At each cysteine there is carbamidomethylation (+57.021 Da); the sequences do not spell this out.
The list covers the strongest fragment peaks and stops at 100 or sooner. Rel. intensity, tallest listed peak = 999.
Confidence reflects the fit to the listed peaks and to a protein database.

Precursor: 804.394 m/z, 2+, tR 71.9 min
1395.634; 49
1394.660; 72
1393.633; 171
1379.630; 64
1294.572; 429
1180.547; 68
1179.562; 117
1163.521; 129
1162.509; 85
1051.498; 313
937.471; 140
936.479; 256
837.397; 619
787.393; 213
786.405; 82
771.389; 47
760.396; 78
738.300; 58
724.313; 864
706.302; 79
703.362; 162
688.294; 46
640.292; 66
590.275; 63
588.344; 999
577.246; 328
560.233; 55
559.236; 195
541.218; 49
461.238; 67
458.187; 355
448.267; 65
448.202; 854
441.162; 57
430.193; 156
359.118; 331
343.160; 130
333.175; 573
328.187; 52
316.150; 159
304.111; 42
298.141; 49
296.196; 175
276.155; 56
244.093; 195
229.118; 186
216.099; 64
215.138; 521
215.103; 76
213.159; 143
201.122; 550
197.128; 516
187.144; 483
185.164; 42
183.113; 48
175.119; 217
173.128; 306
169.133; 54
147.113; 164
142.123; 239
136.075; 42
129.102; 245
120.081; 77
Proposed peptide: ITVDQDVIFEN[+0.9840]GEK
Probability correct: 99%
PTMs: deamidation on N11
Elemental formula: C70H110N16O27
Monoisotopic mass: 1606.7726 Da
Share of listed intensity explained: 75%
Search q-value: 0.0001
Taxon: Streptococcus mutans
Observed mass: 1606.773 Da
Stretches of unproven order: I1-T2
Ions assigned: immonium F 120.081, y1-H2O 129.102, y1 147.113, int. TV-CO 173.128, int. TV-H2O 183.113, int. VI-CO 185.164, a2 187.144, b2-H2O 197.128, int. TV 201.122, int. VI 213.159, int. VD 215.103, b2 215.138, int. DQ-CO 216.099, int. DQ 244.093, y2 276.155, b3-H2O 296.196, y3-NH3 316.150, int. DVI 328.187, y3 333.175, int. VDQ 343.160, int. DQD 359.118, y4-H2O 430.193, y4 448.202, int. VDQD 458.187, y5-H2O 559.236, y5 577.246, y10^2 590.275, y6-H2O 706.302, y6 724.313, b7 771.389, y7 837.397, y8 936.479, y9 1051.498, y10-NH3 1162.509, y10 1179.562, y11 1294.572, y12 1393.633

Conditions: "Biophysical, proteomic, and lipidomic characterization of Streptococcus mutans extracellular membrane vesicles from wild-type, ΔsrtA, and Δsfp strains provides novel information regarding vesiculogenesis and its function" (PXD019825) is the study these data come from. Organism(s): Streptococcus mutans serotype C. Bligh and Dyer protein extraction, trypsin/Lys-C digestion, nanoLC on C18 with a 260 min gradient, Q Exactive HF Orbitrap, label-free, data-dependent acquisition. Conditions of this sample: material: cytoplasmic membrane; medium: Terleckyj defined medium; genotype: srtA deletion. Cleavage enzyme: trypsin. Instrument: Q Exactive HF.